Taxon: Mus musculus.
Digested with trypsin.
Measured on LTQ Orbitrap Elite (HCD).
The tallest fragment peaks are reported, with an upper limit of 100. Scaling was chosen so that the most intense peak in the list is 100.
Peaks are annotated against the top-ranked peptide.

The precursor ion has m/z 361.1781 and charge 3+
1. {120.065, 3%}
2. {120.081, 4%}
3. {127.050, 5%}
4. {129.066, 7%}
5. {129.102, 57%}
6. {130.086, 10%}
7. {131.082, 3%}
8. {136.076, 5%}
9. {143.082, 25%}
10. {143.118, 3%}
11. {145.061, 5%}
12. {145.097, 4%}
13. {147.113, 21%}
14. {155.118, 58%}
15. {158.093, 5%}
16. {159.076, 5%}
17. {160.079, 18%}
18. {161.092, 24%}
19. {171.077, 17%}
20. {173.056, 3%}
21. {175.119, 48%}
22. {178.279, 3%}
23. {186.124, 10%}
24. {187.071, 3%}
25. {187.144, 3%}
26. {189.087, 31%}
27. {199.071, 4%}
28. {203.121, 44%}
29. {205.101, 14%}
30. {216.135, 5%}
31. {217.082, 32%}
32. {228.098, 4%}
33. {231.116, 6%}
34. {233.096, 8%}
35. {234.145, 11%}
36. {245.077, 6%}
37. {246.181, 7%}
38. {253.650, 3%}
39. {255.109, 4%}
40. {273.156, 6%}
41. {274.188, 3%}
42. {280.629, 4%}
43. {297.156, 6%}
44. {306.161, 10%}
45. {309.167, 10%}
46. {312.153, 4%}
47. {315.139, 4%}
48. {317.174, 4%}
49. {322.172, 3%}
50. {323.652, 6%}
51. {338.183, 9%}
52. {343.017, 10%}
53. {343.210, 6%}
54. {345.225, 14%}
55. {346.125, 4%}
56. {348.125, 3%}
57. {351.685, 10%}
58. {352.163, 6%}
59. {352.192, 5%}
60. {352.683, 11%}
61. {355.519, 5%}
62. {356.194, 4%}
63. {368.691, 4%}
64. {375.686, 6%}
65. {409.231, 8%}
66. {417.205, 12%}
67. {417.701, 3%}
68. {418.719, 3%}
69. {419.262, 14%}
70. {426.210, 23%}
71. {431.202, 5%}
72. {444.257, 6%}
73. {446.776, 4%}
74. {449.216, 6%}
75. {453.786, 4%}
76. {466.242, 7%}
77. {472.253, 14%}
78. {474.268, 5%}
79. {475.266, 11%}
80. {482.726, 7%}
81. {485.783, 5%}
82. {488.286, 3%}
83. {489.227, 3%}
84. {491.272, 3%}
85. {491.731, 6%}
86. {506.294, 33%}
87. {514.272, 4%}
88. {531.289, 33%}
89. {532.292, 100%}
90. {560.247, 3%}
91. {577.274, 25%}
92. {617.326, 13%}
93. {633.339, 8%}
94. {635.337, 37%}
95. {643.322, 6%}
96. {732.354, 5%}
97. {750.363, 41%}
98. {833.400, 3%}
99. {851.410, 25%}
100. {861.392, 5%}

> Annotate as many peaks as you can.
147.113 is y1+, 234.145 is y2+, 419.262 is y4+, 506.294 is y5+, 253.650 is y5++, 635.337 is y6+, 750.363 is y7+, 375.686 is y7++, 851.410 is y8+, 426.210 is y8++, 491.731 is y9++, 231.116 is b2+, 129.102 is y1-H2O+, 130.086 is y1-NH3+, 216.135 is y2-H2O+, 488.286 is y5-H2O+, 617.326 is y6-H2O+, 309.167 is y6-H2O++, 732.354 is y7-H2O+, 833.400 is y8-H2O+, 417.205 is y8-H2O++, 482.726 is y9-H2O++, 203.121 is a2+, 273.156 is SGK internal, 346.125 is TDE internal, 348.125 is MTD internal

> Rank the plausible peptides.
VMTDESGKSK
Estimated confidence: 99%